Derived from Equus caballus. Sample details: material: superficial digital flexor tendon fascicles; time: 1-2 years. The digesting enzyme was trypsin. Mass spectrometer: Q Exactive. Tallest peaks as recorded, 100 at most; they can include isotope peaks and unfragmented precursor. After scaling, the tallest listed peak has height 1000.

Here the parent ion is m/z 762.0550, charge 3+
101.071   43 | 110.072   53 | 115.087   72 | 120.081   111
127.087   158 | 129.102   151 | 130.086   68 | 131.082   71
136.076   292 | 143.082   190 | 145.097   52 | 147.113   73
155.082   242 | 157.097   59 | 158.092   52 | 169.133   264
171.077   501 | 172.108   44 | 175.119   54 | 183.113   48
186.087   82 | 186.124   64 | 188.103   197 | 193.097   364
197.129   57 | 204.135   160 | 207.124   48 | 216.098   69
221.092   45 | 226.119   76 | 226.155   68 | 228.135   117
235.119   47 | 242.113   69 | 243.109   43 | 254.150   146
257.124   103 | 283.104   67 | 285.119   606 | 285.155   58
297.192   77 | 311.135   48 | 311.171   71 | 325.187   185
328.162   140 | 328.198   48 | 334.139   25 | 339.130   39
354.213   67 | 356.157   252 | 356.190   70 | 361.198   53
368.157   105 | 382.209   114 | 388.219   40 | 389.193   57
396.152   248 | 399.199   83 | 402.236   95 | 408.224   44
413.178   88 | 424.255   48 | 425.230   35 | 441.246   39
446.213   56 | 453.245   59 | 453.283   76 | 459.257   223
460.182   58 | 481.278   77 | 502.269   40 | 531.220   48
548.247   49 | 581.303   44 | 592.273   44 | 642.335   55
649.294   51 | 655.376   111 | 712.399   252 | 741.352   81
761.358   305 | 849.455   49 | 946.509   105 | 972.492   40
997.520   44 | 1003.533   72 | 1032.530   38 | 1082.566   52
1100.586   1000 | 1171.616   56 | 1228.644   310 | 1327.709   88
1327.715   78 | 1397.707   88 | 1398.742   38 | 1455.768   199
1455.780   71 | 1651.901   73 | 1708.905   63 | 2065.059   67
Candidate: GYP[+15.9949]GNAGPVGAVGAPGPHGPVGPTGK [fairly confident]
Formula: C101H154N30O31
Calculated mass: 2283.1396 Da
Precursor error: +1.5 ppm
Share of listed intensity explained: 54%
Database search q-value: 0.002
Taxon: Equus caballus
Observed mass: 2283.143 Da
Order taken from the database: G1-Y2, G4-A6, P8-V9, P20-V21, P23-T24
Fragment matches: 147.113 is y1 +K, 204.135 is y2 +G, 402.236 is y4 +PT, 459.257 is y5 +G, 655.376 is y7 +PV, 712.399 is y8 +G, 849.455 is y9 +H, 425.230 is y9(2+), 946.509 is y10 +P, 1003.533 is y11 +G, 502.269 is y11(2+), 1100.586 is y12 +P, 1171.616 is y13 +A, 1228.644 is y14 +G, 1327.709 is y15 +V, 1398.742 is y16 +A, 1455.768 is y17 +G, 1651.901 is y19 +PV, 1708.905 is y20 +G, 1032.530 is y24(2+), 221.092 is b2 +GY, 334.139 is b3 +P[+15.9949], 129.102 is y1-H2O, 130.086 is y1-NH3, 186.124 is y2-H2O, 441.246 is y5-H2O, 1082.566 is y12-H2O, 193.097 is a2, 226.119 is int. AGP, 228.135 is int. VGA, 243.109 is int. GNA, 254.150 is int. GPV, 285.119 is int. P[+15.9949]GN, 285.155 is int. GAVG, 311.171 is int. GPVG, 325.187 is int. AGPV, 356.157 is int. P[+15.9949]GNA, 389.193 is int. PGPH, 413.178 is int. P[+15.9949]GNAG, 424.255 is int. PVGAV, 446.213 is int. PGPHG, 481.278 is int. PVGAVG, 110.072 is imm H, 136.076 is imm Y